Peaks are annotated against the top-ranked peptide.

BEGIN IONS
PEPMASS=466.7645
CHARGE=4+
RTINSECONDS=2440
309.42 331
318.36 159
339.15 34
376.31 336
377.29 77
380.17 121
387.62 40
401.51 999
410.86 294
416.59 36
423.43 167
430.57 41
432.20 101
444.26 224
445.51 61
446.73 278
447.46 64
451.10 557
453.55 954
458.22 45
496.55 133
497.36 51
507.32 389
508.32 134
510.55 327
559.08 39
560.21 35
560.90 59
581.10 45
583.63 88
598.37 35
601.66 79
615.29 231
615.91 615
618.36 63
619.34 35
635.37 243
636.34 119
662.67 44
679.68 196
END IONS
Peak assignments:
mz,ion
376.31,y1
507.32,y2
635.37,y3
318.36,y3++
444.26,b2
598.37,b4
510.55,b7++
615.29,b9++
410.86,b9+++
679.68,b10++
453.55,b10+++
618.36,y3-NH3
377.29,y1 isotope
508.32,y2 isotope
636.34,y3 isotope
Proposed sequence: (+229.16)-TLPGM(+15.99)HHPIQMK(+229.16) - 0.99
Modifications: a TMT 6/10/11-plex tag on the N-terminus, oxidation on M5 and a TMT 6/10/11-plex tag on K12; Chemical formula: C77[13C]8H140N20[15N]2O20S2; Bonds covered: 6 of 11; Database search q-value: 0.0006; Protein match: CUGBP Elav-like family member 2 (CELF2, O95319); Residues: 108-119; Residues the ladder does not order: T1-L2, P3-G4, M5-H7, P8-I9

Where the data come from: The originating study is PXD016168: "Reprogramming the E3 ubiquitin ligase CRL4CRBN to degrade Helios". Source organism: Homo sapiens. Conditions of this sample: run type: fraction series; strain: Jurkat; material: cells; health: T-cell acute lymphoblastic leukemia cell line; time: 4 hours; tmt channels: vehicle (DMSO) x3, ALV1 1 µM, ALV2 1 µM; fraction: 7. The sample was digested using trypsin. The measurements used Orbitrap Fusion Lumos as the mass spectrometer and CID for fragmentation. Fragment masses are of low resolution, good to about 0.5 m/z.